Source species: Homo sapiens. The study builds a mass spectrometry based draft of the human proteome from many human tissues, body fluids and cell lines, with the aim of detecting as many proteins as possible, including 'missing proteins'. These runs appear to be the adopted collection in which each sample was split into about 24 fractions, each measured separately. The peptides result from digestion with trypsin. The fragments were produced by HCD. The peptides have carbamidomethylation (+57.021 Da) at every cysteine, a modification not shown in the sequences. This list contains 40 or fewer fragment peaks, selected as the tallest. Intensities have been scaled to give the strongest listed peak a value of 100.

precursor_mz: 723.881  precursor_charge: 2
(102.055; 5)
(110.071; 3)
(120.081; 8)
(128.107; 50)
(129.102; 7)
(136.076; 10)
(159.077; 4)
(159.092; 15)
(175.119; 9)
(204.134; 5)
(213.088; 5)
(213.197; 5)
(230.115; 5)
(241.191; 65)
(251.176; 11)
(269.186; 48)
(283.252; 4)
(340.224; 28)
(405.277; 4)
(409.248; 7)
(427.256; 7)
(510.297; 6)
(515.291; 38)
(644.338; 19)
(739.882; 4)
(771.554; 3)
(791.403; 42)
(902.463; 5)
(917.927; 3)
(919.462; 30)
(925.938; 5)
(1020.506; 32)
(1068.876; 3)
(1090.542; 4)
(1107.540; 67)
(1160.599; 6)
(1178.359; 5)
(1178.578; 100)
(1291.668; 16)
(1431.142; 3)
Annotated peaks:
1178.58: y11
1107.54: y10
241.19: a2
128.11: a1
269.19: b2
791.40: y7
515.29: y5
1020.51: y9
919.46: y8
340.22: b3
644.34: y6
1291.67: y12
251.18: b2-H2O
175.12: y1
120.08: immonium F
427.26: b4
409.25: b4-H2O
510.30: b5-H2O
230.12: int TQ
102.06: immonium E
159.08: int AS
Potential peptides:
#1 [+42.0106]-ILASTQFEPTAAR, probability 99%
Mods: acetylation on the N-terminus; Molecular formula: C64H103N17O21; Calculated mass: 1445.7514 Da; Intensity explained: 86%; Protein: Endoplasmic reticulum aminopeptidase 1 (ERAP1, Q9NZ08); Species: Homo sapiens; Observed mass: 1445.747 Da; Residues whose order the peaks leave open: P9-A12